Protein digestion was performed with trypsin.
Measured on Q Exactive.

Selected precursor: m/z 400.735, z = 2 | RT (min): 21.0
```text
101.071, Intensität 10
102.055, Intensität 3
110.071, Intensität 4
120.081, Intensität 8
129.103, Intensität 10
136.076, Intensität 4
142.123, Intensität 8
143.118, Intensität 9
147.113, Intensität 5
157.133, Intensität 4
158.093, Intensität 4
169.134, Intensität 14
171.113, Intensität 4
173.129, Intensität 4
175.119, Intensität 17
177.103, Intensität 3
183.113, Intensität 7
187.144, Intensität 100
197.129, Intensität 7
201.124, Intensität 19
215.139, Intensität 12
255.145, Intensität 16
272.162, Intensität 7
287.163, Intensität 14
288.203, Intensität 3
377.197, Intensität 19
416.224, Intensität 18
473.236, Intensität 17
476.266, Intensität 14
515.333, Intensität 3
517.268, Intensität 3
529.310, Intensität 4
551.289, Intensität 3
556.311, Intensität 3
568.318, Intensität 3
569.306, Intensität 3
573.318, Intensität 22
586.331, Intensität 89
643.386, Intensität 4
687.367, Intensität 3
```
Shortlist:
- TIGIGSPR (0.99)
Molecular formula: C34H61N11O11
Monoisotopic mass: 799.4552 Da
Bonds covered: 4 of 7
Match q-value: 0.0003
Observed mass: 799.455 Da
Peak labels:
```text
101.071, Intensität 10 ?
102.055, Intensität 3 ?
110.071, Intensität 4 ?
120.081, Intensität 8 ?
129.103, Intensität 10 ?
136.076, Intensität 4 ?
142.123, Intensität 8 ?
143.118, Intensität 9 int IG-CO
147.113, Intensität 5 ?
157.133, Intensität 4 ?
158.093, Intensität 4 y1-NH3
169.134, Intensität 14 ?
171.113, Intensität 4 int IG
173.129, Intensität 4 ?
175.119, Intensität 17 y1
177.103, Intensität 3 ?
183.113, Intensität 7 ?
187.144, Intensität 100 a2
197.129, Intensität 7 b2-H2O
201.124, Intensität 19 ?
215.139, Intensität 12 b2
255.145, Intensität 16 y2-NH3
272.162, Intensität 7 b3
287.163, Intensität 14 ?
288.203, Intensität 3 ?
377.197, Intensität 19 ?
416.224, Intensität 18 y4
473.236, Intensität 17 ?
476.266, Intensität 14 ?
515.333, Intensität 3 ?
517.268, Intensität 3 ?
529.310, Intensität 4 y5
551.289, Intensität 3 ?
556.311, Intensität 3 ?
568.318, Intensität 3 y6-H2O
569.306, Intensität 3 y6-NH3
573.318, Intensität 22 ?
586.331, Intensität 89 y6
643.386, Intensität 4 ?
687.367, Intensität 3 ?
```